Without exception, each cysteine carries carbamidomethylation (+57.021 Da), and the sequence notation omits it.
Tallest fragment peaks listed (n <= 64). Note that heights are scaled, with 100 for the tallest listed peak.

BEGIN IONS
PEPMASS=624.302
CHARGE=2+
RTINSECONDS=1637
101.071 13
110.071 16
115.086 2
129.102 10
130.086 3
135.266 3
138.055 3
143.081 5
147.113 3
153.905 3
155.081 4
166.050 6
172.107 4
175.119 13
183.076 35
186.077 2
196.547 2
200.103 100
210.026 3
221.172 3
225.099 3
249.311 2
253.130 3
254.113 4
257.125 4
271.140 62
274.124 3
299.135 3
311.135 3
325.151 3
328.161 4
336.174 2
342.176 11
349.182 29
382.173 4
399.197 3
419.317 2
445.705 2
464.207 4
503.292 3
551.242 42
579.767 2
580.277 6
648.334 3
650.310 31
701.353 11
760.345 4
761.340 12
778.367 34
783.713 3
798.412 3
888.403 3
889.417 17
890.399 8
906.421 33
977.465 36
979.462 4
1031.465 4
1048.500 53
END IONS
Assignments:
101.071	immonium Q
115.086	int(AA-28)
143.081	int(AA)
172.107	a2
175.119	y1
183.076	b2-17
200.103	b2
253.130	b3-18
254.113	b3-17
257.125	int(QQ)
271.140	b3
325.151	b4-17
328.161	int(AQQ)
342.176	b4
349.182	y3
399.197	int(QAAQ)
464.207	y4
551.242	y5
580.277	b6-18
650.310	y6
761.340	y7-17
778.367	y7
906.421	y8
977.465	y9
1031.465	y10-17
1048.500	y10
Top hit: AQAAQQVSDSSR
Confidence: almost certain
Monoisotopic mass: 1246.5902 Da | Organism: Homo sapiens | Precursor neutral mass: 1246.589 Da

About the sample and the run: This one is from Homo sapiens. These are HCD spectra.